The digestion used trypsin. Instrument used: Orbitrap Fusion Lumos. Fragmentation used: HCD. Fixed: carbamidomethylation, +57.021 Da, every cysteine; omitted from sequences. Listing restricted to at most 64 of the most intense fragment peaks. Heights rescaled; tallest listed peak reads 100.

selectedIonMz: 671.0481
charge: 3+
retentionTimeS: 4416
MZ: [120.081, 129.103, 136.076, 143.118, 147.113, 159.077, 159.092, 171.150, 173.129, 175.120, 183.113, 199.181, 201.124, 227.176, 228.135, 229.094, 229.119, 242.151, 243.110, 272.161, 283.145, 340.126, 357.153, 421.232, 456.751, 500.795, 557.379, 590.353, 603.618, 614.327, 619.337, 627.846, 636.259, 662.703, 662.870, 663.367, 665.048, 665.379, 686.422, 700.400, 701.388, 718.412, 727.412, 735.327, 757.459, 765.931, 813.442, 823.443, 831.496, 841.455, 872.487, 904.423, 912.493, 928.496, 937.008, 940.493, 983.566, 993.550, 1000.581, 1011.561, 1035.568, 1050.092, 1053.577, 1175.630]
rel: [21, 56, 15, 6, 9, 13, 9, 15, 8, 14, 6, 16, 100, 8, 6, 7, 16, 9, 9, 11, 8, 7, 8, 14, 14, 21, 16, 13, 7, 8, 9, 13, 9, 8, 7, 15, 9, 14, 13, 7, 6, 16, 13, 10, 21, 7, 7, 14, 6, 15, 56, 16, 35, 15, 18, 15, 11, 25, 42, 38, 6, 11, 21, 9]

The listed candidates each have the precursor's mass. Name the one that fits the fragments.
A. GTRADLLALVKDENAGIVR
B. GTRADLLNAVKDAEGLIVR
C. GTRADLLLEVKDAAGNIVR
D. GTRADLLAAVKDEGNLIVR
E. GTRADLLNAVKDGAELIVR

B fits best.

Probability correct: 99%
Annotation:
* 201.124 = internal-DL-28
* 872.487 = y8
* 1000.581 = y9
* 1011.561 = b10
* 912.493 = b9
* 993.550 = b10-18
* 500.795 = y9^2
* 757.459 = y7
* 557.379 = y5
* 229.119 = internal-DL
* 199.181 = internal-LL-28
* 663.367 = b13^2
* 841.455 = b8
* 456.751 = b9^2
* 175.120 = y1
* 823.443 = b8-18
* 665.379 = parent-17^3
* 421.232 = b8^2
* 627.846 = b12^2
* 686.422 = y6
* 727.412 = b7
* 159.077 = b2
* 983.566 = a10
* 619.337 = b12-17^2
* 665.048 = parent-18^3
* 614.327 = b6
* 227.176 = internal-LL
* 228.135 = internal-LN